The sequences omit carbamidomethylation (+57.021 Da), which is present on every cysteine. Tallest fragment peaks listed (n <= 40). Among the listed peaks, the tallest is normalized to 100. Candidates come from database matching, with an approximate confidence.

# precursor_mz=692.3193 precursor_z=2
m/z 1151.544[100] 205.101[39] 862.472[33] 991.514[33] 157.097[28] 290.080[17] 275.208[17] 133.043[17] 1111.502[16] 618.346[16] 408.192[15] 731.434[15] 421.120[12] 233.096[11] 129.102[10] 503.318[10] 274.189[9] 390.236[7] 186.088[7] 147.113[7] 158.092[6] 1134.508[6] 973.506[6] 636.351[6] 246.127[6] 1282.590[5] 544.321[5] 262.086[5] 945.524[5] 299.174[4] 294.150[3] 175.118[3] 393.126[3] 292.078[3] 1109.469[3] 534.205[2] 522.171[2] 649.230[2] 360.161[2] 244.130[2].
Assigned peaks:
- 1151.544: y9
- 205.101: a2
- 862.472: y7
- 991.514: y8
- 290.080: internal CE
- 275.208: y2
- 133.043: immonium C(cam)
- 618.346: y5
- 731.434: y6
- 421.120: internal MCE
- 233.096: b2
- 129.102: y1-H2O
- 503.318: y4
- 390.236: y3
- 147.113: y1
- 1134.508: y9-NH3
- 973.506: y8-H2O
- 1282.590: y10
- 262.086: internal CE-CO
- 393.126: b3
- 292.078: internal MC
- 534.205: internal CEML
- 522.171: b4
- 360.161: internal MLD
- 244.130: internal DK
Top candidate: TMCEMLDLDKK
Probability: 0.99
Next best: n/a
Formula: C56H98N14O20S3; Calculated mass: 1382.6244 Da; Mass error: -0.3 ppm; Bonds covered: 10 of 10; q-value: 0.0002; Precursor neutral mass: 1382.624 Da; Order taken from the database: none

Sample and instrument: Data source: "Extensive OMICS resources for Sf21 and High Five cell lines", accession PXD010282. Species listed for the study: Spodoptera frugiperda and Trichoplusia ni. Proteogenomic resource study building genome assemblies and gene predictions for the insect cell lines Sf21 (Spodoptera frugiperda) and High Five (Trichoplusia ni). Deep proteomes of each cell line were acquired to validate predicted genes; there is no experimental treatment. The sample: strain: High Five; material: cells; extract: tryptic peptides, high pH reversed-phase prefractionated; method: MaxQuant Andromeda peak list, HCD FTMS. Enzyme used for proteolysis: trypsin. Note that fragments of known charge are reported as if singly charged.